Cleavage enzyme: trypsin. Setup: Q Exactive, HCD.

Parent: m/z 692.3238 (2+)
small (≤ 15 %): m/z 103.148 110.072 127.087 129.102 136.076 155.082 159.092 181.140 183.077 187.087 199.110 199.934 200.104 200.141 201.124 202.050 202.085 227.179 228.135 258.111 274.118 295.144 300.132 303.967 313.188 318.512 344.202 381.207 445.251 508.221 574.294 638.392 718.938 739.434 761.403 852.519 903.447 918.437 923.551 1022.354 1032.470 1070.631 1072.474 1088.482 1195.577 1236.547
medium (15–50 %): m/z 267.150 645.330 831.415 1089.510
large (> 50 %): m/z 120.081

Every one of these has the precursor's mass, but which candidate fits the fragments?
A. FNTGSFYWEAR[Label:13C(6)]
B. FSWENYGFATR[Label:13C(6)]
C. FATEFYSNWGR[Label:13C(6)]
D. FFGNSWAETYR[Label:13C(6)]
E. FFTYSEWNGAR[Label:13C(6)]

D; FFGNSWAETYR[Label:13C(6)].

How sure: confident, 99%
Fragment assignments: imm. F at 120.081; imm. Y at 136.076; imm. W at 159.092; y1 at 181.140; int(NS) at 202.085; a2 at 267.150; int(SW) at 274.118; b2 at 295.144; y2 at 344.202; y3 at 445.251; y4 at 574.294; y5 at 645.330; y6 at 831.415; y7 at 918.437; y9-NH3 at 1072.474; y9 at 1089.510